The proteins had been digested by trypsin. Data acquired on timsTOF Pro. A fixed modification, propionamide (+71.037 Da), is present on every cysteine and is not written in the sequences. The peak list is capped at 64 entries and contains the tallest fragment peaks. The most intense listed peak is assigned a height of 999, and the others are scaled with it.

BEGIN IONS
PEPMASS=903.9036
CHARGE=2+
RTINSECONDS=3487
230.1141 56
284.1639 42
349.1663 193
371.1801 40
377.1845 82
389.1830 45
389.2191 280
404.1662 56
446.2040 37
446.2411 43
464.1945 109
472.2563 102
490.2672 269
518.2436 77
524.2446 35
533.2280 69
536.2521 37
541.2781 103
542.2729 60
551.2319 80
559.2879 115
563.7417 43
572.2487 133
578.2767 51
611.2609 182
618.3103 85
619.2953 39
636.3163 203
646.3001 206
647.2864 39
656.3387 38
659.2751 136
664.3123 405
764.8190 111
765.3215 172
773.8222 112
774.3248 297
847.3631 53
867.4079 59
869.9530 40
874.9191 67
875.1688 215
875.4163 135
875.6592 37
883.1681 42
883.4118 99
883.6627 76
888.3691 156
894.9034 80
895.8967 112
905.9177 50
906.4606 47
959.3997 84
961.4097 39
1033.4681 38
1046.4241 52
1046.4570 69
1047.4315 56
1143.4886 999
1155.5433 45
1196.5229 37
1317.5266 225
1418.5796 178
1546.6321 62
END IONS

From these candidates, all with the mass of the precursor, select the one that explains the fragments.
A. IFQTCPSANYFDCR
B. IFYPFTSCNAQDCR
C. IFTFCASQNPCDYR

Answer A: IFQTCPSANYFDCR.

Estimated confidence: 99%
What each peak is: 230.1141 int QT; 349.1663 y2; 377.1845 int FQT; 389.2191 b3; 464.1945 y3; 472.2563 b4-H2O; 490.2672 b4; 551.2319 int FQTC; 563.7417 y9-NH3^2+; 572.2487 y9^2+; 611.2609 y4; 636.3163 a5; 646.3001 b5-H2O; 647.2864 b5-NH3; 659.2751 y10^2+; 664.3123 b5; 764.8190 y12-H2O^2+; 765.3215 y12-NH3^2+; 773.8222 y12^2+; 774.3248 y5; 847.3631 y13^2+; 888.3691 y6; 894.9034 precursor-H2O^2+; 959.3997 y7; 1033.4681 b9; 1046.4241 y8; 1047.4315 y8 13C; 1143.4886 y9; 1196.5229 b10; 1317.5266 y10; 1418.5796 y11; 1546.6321 y12